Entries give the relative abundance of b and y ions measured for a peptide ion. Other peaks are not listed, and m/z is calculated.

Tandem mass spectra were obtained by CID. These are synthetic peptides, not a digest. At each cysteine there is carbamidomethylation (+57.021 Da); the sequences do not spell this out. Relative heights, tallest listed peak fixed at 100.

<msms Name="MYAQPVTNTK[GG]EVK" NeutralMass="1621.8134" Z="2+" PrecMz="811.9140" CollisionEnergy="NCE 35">
<MZ>295.111 366.148 494.207 565.314 617.362 629.344 664.862 690.328 718.409 746.394 791.376 832.452 933.500 1032.568 1129.621 1248.604 1257.680 1328.717 1377.647 1476.715</MZ>
<ab>9 12 15 14 2 3 8 5 3 3 2 5 12 3 100 1 3 2 2 2</ab>
<assignment>"b2" "b3" "b4" "y9++" "y4" "y10++" "y11++" "b6" "y5" "y12++" "b7" "y6" "y7" "y8" "y9" "b10" "y10" "y11" "b11" "b12"</assignment>
</msms>

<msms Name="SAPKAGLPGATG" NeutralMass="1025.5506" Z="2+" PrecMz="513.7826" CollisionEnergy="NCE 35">
<MZ>159.076 177.087 384.224 402.198 425.743 434.748 455.261 476.267 572.304 625.367 643.341 850.478 868.489</MZ>
<ab>1 5 2 37 7 100 2 24 1 33 2 17 7</ab>
<assignment>"b2" "y2" "b4" "y5" "b10++" "y10++" "b5" "b11++" "y7" "b7" "y8" "b10" "y10"</assignment>
</msms>

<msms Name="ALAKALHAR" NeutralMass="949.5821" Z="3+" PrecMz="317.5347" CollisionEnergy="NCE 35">
<MZ>175.119 185.128 192.111 246.156 248.653 256.166 284.172 348.219 353.224 383.738 384.261 388.742 440.280 455.298 496.299 567.336 568.382</MZ>
<ab>4 12 3 7 1 2 3 8 4 100 35 1 11 3 2 8 3</ab>
<assignment>"y1" "b2" "y3++" "y2" "y4++" "b3" "y5++" "y6++" "b7++" "y7++" "b4" "b8++" "y8++" "b5" "y4" "y5" "b6"</assignment>
</msms>

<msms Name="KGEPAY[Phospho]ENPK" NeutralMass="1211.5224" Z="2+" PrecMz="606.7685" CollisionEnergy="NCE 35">
<MZ>186.124 244.166 315.166 358.208 401.163 412.219 449.689 483.256 485.189 487.251 533.716 726.286 730.281 801.318 855.328 898.371 969.371 1027.413 1066.424 1084.435</MZ>
<ab>3 15 27 9 3 2 18 3 1 5 4 5 6 4 13 100 42 4 2 51</ab>
<assignment>"b2" "y2" "b3" "y3" "y6++" "b4" "y7++" "b5" "b8++" "y4" "b9++" "b6" "y5" "y6" "b7" "y7" "b8" "y8" "b9" "y9"</assignment>
</msms>

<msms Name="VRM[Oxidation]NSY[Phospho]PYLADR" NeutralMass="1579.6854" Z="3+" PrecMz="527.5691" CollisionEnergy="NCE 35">
<MZ>175.119 202.110 237.637 256.177 259.131 290.146 302.647 361.183 367.695 403.212 424.162 472.688 474.267 489.210 517.255 554.220 589.748 604.287 610.762 637.330 646.281 663.265 703.794 734.383 741.316 847.317 977.413 1107.433</MZ>
<ab>13 1 2 2 2 3 2 21 100 6 58 12 29 14 39 11 6 13 18 14 8 6 11 85 2 29 1 2</ab>
<assignment>"y1" "b3++" "y4++" "b2" "b4++" "y2" "b5++" "y3" "y6++" "b3" "b6++" "b7++" "y4" "y7++" "b4" "b8++" "y9++" "b5" "b9++" "y5" "b10++" "y10++" "b11++" "y6" "y11++" "b6" "y7" "b8"</assignment>
</msms>

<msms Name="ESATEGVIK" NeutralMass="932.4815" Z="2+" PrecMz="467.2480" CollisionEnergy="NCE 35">
<MZ>147.113 217.082 260.197 288.119 323.692 359.265 389.167 402.727 416.287 545.329 646.377 674.299 717.414 787.383 804.446</MZ>
<ab>19 4 38 2 8 26 2 11 100 50 22 1 11 2 2</ab>
<assignment>"y1" "b2" "y2" "b3" "y6++" "y3" "b4" "y8++" "y4" "y5" "y6" "b7" "y7" "b8" "y8"</assignment>
</msms>